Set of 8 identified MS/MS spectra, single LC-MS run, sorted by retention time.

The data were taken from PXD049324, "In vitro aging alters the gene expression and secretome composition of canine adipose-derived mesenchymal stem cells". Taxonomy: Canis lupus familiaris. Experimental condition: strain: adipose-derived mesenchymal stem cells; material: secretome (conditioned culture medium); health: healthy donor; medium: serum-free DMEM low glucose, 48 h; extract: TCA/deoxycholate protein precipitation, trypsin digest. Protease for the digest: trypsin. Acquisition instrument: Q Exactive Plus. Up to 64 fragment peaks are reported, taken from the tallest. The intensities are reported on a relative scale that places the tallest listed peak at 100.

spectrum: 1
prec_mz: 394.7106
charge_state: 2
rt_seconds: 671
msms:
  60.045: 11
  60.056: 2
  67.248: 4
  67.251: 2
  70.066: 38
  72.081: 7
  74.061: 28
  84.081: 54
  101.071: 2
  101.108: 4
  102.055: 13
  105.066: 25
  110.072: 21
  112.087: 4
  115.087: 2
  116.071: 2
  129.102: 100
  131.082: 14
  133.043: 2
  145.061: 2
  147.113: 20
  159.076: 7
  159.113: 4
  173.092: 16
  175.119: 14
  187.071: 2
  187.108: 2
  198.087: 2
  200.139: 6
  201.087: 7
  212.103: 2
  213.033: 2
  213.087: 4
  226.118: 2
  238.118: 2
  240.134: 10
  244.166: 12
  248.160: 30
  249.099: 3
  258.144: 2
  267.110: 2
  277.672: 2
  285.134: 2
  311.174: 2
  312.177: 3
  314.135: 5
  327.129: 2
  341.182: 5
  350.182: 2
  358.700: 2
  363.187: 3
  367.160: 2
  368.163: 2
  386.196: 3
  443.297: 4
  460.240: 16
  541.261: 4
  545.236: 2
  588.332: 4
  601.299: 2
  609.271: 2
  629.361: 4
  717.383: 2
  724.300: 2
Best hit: AEKPDTK
P(correct): 99%
Backbone bonds with an ion: 6 of 6 | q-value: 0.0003
Peak assignments: 70.066 = immonium P; 74.061 = immonium T; 84.081 = immonium K-NH3; 101.108 = immonium K; 102.055 = immonium E; 129.102 = y1-H2O; 147.113 = y1; 173.092 = a2; 201.087 = b2; 248.160 = y2; 311.174 = b3-H2O; 314.135 = internal PDT; 341.182 = internal KPD; 363.187 = y3; 386.196 = p-NH3(2+); 460.240 = y4; 541.261 = b5; 588.332 = y5; 717.383 = y6

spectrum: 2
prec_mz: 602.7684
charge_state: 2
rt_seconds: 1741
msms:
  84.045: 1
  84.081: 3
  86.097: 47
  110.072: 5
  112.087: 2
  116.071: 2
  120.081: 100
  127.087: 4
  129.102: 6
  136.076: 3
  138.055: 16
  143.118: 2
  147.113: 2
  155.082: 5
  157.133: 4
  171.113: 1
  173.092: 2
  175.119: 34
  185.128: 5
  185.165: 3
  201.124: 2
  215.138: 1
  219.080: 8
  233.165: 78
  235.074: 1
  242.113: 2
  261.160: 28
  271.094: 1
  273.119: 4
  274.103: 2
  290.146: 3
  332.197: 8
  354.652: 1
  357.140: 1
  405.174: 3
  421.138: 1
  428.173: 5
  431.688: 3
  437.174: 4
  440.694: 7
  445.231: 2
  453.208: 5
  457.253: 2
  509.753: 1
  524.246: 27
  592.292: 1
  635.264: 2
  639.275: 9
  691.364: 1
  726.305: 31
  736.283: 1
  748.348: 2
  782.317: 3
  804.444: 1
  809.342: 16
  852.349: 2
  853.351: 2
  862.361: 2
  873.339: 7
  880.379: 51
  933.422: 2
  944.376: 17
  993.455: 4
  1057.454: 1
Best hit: FLAM(ox)SDAYDR
P(correct): 99%
Backbone bonds with an ion: 9 of 9 | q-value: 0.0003
Peak assignments: 86.097 = immonium L/I; 112.087 = immonium R-NH3; 120.081 = immonium F; 136.076 = immonium Y; 157.133 = internal LA-CO; 175.119 = y1; 185.128 = internal LA; 219.080 = internal AM(ox); 233.165 = a2; 235.074 = internal M(ox)S; 261.160 = b2; 273.119 = y2-NH3; 274.103 = internal SDA; 290.146 = y2; 332.197 = b3; 354.652 = y6-H2O(2+); 405.174 = y7-CH4SO(2+); 421.138 = internal AM(ox)SD; 428.173 = y7-H2O(2+); 437.174 = y7(2+); 453.208 = y3; 524.246 = y4; 639.275 = y5; 726.305 = y6; 809.342 = y7-CH4SO; 873.339 = y7; 880.379 = y8-CH4SO; 944.376 = y8; 1057.454 = y9

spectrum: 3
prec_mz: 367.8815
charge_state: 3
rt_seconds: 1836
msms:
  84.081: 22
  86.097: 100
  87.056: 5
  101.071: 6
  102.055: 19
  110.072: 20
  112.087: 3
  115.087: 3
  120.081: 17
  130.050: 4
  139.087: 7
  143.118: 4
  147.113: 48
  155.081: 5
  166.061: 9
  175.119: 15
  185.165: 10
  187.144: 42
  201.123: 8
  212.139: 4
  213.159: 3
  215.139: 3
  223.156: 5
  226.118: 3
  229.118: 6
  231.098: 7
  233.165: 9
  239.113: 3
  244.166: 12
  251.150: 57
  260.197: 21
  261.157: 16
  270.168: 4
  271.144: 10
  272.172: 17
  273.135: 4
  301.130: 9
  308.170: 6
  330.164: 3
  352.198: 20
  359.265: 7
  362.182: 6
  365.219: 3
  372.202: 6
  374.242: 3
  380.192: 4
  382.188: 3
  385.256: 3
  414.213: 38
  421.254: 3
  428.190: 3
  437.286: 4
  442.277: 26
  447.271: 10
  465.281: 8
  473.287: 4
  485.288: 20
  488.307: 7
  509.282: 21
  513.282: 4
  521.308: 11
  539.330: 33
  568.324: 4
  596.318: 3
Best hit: LHYVTEVIK
P(correct): 99%
Backbone bonds with an ion: 7 of 8 | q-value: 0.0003
Peak assignments: 84.081 = immonium K-NH3; 86.097 = immonium L/I; 102.055 = immonium E; 110.072 = immonium H; 147.113 = y1; 223.156 = a2; 251.150 = b2; 260.197 = y2; 330.164 = internal VTE; 359.265 = y3; 414.213 = b3; 485.288 = a4; 488.307 = y4; 513.282 = b4; 596.318 = b5-H2O
Probable second peptide in the scan: LHTLPPGLPR [z=3] - 175.119 = y1; 272.172 = y2; 352.198 = b3; 385.256 = y3; 442.277 = y4; 465.281 = b4; 539.330 = y5

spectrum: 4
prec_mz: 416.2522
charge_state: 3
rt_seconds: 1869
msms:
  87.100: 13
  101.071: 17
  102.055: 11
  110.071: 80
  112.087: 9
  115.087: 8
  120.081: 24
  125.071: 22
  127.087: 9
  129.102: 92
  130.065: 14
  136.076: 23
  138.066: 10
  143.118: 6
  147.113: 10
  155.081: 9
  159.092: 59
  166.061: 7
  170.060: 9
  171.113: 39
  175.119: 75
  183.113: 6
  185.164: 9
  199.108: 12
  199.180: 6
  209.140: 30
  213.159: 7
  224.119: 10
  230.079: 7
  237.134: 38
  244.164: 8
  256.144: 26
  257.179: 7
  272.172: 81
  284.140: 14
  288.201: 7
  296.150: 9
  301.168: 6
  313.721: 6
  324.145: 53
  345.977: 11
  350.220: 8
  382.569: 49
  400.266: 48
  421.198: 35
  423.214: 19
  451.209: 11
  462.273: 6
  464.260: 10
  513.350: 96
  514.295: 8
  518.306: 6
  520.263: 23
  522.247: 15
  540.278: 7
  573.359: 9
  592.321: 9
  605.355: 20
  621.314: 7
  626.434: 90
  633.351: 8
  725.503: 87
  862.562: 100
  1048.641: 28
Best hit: TPWHVIIKPR
P(correct): 99%
Backbone bonds with an ion: 9 of 9 | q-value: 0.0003
Peak assignments: 110.071 = immonium H; 112.087 = immonium R-NH3; 159.092 = immonium W; 171.113 = a2; 175.119 = y1; 185.164 = internal VI-CO; 199.108 = b2; 209.140 = internal HV-CO; 213.159 = internal VI; 237.134 = internal HV; 256.144 = internal PW-CO; 257.179 = y4(2+); 272.172 = y2; 284.140 = internal PW; 296.150 = internal WH-CO; 313.721 = y5(2+); 324.145 = internal WH; 350.220 = y8(3+); 382.569 = y9(3+); 400.266 = y3; 421.198 = internal PWH; 423.214 = internal WHV; 513.350 = y4; 520.263 = internal PWHV; 522.247 = b4; 621.314 = b5; 626.434 = y5; 633.351 = internal PWHVI; 725.503 = y6; 862.562 = y7; 1048.641 = y8

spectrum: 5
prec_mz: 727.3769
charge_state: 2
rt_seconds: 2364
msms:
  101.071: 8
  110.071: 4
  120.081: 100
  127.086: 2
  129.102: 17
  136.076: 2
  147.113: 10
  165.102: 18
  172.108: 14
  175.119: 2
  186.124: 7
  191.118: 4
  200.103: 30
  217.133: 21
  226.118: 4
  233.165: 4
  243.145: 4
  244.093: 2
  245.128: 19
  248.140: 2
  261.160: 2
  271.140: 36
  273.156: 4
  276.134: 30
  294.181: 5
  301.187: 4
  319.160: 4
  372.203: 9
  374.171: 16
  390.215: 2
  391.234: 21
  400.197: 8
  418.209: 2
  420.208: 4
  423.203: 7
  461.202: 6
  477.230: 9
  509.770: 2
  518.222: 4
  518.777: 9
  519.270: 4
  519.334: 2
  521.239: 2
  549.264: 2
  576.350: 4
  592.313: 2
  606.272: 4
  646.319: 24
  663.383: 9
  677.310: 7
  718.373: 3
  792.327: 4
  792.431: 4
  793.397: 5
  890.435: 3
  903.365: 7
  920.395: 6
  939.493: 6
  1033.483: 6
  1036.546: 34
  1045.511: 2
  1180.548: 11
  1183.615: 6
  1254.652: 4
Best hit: QAAFPFESGKPFK
P(correct): 99%
Backbone bonds with an ion: 11 of 12 | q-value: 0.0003
Peak assignments: 101.071 = a1; 120.081 = immonium F; 129.102 = y1-H2O; 147.113 = y1; 172.108 = a2; 186.124 = internal GK; 200.103 = b2; 217.133 = internal FP-CO; 243.145 = a3; 245.128 = internal FP; 271.140 = b3; 273.156 = internal SGK; 294.181 = y2; 374.171 = internal PFE; 390.215 = a4; 391.234 = y3; 400.197 = b4-H2O; 418.209 = b4; 461.202 = internal PFES; 509.770 = y9-H2O(2+); 518.222 = internal PFESG; 518.777 = y9(2+); 519.334 = y4; 521.239 = internal FPFE; 576.350 = y5; 592.313 = y10(2+); 646.319 = internal PFESGK; 663.383 = y6; 718.373 = p-H2O(2+); 792.431 = y7; 939.493 = y8; 1036.546 = y9; 1045.511 = b10-H2O; 1183.615 = y10; 1254.652 = y11
Probable second peptide in the scan: FQFIQDAEGTGDK [z=2] - 276.134 = b2; 319.160 = y3; 420.208 = y4; 423.203 = b3; 477.230 = y5; 606.272 = y6; 677.310 = y7; 920.395 = y9; 1033.483 = y10; 1180.548 = y11

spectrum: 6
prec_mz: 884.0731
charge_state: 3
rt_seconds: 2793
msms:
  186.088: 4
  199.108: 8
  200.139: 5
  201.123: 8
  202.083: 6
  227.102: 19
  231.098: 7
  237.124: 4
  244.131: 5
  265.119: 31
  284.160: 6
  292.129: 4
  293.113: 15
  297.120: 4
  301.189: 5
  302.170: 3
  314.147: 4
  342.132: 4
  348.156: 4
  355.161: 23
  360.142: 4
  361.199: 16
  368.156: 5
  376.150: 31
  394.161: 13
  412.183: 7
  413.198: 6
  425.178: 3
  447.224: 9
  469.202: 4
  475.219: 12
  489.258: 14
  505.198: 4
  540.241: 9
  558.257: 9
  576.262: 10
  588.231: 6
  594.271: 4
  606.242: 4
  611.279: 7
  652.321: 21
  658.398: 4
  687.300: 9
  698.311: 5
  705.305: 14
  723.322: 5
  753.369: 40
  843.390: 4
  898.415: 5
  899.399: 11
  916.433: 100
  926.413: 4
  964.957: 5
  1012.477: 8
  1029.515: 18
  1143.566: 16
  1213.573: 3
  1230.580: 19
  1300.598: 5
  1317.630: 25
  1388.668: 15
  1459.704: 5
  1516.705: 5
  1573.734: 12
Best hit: EYTVTEPEQGGAASSNIYTYQWR
P(correct): 98%
Backbone bonds with an ion: 17 of 22 | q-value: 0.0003
Peak assignments: 186.088 = internal QG; 199.108 = internal EP-CO; 201.123 = internal TV; 202.083 = internal SN; 227.102 = internal EP; 231.098 = internal TE; 265.119 = a2; 284.160 = internal TVT-H2O; 292.129 = internal YQ; 293.113 = b2; 302.170 = internal TVT; 314.147 = internal QGGA; 355.161 = internal PEQ; 361.199 = y2; 376.150 = b3-H2O; 394.161 = b3; 412.183 = internal PEQG; 469.202 = internal PEQGG; 475.219 = b4-H2O; 489.258 = y3; 540.241 = internal PEQGGA; 576.262 = b5-H2O; 594.271 = b5; 652.321 = y4; 705.305 = b6-H2O; 723.322 = b6; 753.369 = y5; 898.415 = y6-H2O; 899.399 = y6-NH3; 916.433 = y6; 1012.477 = y7-NH3; 1029.515 = y7; 1143.566 = y8; 1213.573 = y9-NH3; 1230.580 = y9; 1300.598 = y10-NH3; 1317.630 = y10; 1388.668 = y11; 1459.704 = y12; 1516.705 = y13; 1573.734 = y14

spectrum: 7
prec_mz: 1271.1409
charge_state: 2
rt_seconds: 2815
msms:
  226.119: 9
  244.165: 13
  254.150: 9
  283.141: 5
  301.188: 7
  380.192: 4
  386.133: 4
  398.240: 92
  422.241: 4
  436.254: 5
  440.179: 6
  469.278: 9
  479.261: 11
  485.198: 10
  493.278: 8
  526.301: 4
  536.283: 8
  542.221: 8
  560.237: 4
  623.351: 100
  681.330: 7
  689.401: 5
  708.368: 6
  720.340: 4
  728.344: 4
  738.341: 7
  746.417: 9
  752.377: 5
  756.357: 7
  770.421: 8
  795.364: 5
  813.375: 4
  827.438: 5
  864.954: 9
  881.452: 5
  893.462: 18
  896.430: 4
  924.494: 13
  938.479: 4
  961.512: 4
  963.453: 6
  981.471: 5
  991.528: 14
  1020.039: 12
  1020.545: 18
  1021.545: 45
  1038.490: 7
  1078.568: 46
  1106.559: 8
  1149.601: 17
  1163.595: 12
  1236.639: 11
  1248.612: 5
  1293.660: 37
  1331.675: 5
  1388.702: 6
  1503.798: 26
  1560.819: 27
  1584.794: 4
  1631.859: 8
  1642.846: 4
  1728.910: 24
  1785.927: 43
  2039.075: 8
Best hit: GSDGSVGPVGPAGPIGSAGPPGFPGAPGPK
P(correct): 99%
Backbone bonds with an ion: 21 of 29 | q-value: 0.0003
Peak assignments: 226.119 = internal GPA; 244.165 = y2; 254.150 = internal VGP; 283.141 = internal GPAG; 301.188 = y3; 380.192 = internal PGAPG; 386.133 = b5-H2O; 398.240 = y4; 422.241 = internal PVGPA; 436.254 = internal PAGPI; 469.278 = y5; 479.261 = internal PVGPAG; 485.198 = b6-H2O; 493.278 = internal PAGPIG; 526.301 = y6; 542.221 = b7-H2O; 560.237 = b7; 623.351 = y7; 738.341 = b9-H2O; 756.357 = b9; 770.421 = y8; 795.364 = b10-H2O; 813.375 = b10; 827.438 = y9; 864.954 = y20(2+); 893.462 = y21(2+); 924.494 = y10; 963.453 = b12-H2O; 981.471 = b12; 991.528 = y23(2+); 1020.039 = y24(2+); 1020.545 = y24(2+) isotope; 1021.545 = y11; 1038.490 = b13; 1078.568 = y12; 1149.601 = y13; 1236.639 = y14; 1248.612 = b15; 1293.660 = y15; 1503.798 = y17; 1560.819 = y18; 1631.859 = y19; 1728.910 = y20; 1785.927 = y21; 2039.075 = y24

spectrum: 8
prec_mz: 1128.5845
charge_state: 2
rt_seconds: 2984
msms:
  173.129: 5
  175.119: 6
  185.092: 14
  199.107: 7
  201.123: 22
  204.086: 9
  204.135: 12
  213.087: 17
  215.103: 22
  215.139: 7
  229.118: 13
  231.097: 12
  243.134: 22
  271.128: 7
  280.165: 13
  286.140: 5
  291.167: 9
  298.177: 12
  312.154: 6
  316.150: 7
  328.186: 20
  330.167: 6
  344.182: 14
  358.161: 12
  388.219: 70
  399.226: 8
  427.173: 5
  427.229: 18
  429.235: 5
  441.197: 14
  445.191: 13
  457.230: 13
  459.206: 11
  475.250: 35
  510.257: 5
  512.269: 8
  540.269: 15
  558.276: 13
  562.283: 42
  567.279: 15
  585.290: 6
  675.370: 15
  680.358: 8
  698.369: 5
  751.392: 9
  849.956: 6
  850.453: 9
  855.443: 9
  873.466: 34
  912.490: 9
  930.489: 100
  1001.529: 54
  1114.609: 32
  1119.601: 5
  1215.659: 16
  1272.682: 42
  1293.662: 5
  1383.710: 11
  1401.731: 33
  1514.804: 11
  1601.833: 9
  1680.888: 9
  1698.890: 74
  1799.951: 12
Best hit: VDIETPSLEGTLAGPTLSSPSGK
P(correct): 99%
Backbone bonds with an ion: 19 of 22 | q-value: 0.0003
Peak assignments: 173.129 = internal SL-CO; 185.092 = internal PS; 199.107 = internal TP; 201.123 = internal SL; 204.135 = y2; 213.087 = internal ET-H2O; 215.103 = b2; 215.139 = internal TL; 229.118 = internal DI; 231.097 = internal ET; 243.134 = internal IE; 280.165 = internal PSL-H2O; 286.140 = internal TPS; 291.167 = y3; 298.177 = internal PSL; 312.154 = internal SLE-H2O; 328.186 = b3; 330.167 = internal SLE; 344.182 = internal IET; 358.161 = internal DIE; 388.219 = y4; 399.226 = internal TPSL; 429.235 = a4; 457.230 = b4; 459.206 = internal DIET; 475.250 = y5; 540.269 = b5-H2O; 558.276 = b5; 562.283 = y6; 585.290 = internal PSLEGT; 675.370 = y7; 849.956 = y18(2+); 850.453 = y18(2+) isotope; 855.443 = b8; 873.466 = y9; 912.490 = y10-H2O; 930.489 = y10; 1001.529 = y11; 1114.609 = y12; 1215.659 = y13; 1272.682 = y14; 1383.710 = b14; 1401.731 = y15; 1514.804 = y16; 1601.833 = y17; 1680.888 = y18-H2O; 1698.890 = y18; 1799.951 = y19